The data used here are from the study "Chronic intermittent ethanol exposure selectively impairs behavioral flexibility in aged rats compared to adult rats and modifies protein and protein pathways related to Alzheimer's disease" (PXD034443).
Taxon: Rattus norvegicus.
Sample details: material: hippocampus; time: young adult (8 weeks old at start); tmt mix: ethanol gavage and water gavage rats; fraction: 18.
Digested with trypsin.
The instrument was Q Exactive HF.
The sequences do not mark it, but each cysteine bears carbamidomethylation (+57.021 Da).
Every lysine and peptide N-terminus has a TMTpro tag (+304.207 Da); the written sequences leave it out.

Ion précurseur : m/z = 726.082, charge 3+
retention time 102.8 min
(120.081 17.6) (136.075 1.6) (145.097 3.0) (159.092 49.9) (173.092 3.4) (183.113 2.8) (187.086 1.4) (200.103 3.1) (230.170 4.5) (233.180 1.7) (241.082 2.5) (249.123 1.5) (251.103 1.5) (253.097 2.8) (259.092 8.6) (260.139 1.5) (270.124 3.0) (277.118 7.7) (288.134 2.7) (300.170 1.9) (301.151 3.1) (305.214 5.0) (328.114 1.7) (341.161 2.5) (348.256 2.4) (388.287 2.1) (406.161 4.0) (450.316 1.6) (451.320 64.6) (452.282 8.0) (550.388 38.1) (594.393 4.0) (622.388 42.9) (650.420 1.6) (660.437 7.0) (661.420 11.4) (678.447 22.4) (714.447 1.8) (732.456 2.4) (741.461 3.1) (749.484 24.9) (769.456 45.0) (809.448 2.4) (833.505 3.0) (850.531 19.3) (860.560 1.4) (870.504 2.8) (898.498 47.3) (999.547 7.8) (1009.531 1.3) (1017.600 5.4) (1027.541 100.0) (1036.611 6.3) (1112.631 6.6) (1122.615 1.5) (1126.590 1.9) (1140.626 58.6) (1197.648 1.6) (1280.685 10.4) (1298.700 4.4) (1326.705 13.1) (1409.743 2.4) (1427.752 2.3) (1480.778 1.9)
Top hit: FGLFEELWTAQVK
ID confidence: high
Monoisotopic mass: 2175.2225 Da; Backbone bonds with an ion: 11 of 12; Protein: Threonine--tRNA ligase, mitochondrial (Tars2, Q68FW7); Protein positions: 41-53; Species: Rattus norvegicus; Observed mass: 2175.224 Da; Order not shown by the fragments: G2-L3
Fragment ions: imm F (120.081), int TA-CO (145.097), imm W (159.092), int TA (173.092), int AQ (200.103), int EE-H2O (241.082), int FE-CO (249.123), int EE (259.092), int WT-CO (260.139), int WT-H2O (270.124), int FE (277.118), int WT (288.134), int LW (300.170), int TAQ (301.151), tag ion (305.214), int FEE (406.161), y1 (451.320), b1 (452.282), y2 (550.388), a3 (594.393), b3 (622.388), y3-H2O (660.437), y3-NH3 (661.420), y3 (678.447), y4-NH3 (732.456), a4 (741.461), y4 (749.484), b4 (769.456), y5-NH3 (833.505), y5 (850.531), a5 (870.504), b5 (898.498), a6 (999.547), b6-H2O (1009.531), b6 (1027.541), y6 (1036.611), a7 (1112.631), b7-H2O (1122.615), b7 (1140.626), b8 (1326.705), b9-H2O (1409.743), b9 (1427.752), b10-H2O (1480.778)